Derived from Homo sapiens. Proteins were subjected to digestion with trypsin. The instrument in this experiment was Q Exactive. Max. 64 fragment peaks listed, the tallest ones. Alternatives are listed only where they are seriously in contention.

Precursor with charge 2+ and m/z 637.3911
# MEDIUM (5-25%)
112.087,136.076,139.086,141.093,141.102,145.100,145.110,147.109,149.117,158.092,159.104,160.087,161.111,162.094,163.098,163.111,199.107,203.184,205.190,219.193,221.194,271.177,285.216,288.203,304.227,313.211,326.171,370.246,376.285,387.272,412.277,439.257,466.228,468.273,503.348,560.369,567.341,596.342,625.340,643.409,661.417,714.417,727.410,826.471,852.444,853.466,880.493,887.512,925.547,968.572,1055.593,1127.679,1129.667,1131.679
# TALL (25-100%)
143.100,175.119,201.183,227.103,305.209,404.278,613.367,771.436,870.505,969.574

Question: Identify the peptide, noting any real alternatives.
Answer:
1. (itraq8)-VVGTPEVLR, high

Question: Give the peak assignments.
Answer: 112.087 (Imm-R-NH3), 158.092 (y1-NH3), 175.119 (y1), 199.107 (int. TP), 227.103 (int. PE), 271.177 (y2-NH3), 288.203 (y2), 326.171 (int. PEV), 370.246 (y3-NH3), 376.285 (a1), 387.272 (y3), 404.278 (b1), 439.257 (int. PEVL), 503.348 (b2), 560.369 (b3), 596.342 (y5-NH3), 613.367 (y5), 643.409 (b4-H2O), 661.417 (b4), 714.417 (y6), 771.436 (y7), 870.505 (y8), 887.512 (b6), 968.572 (b7-H2O)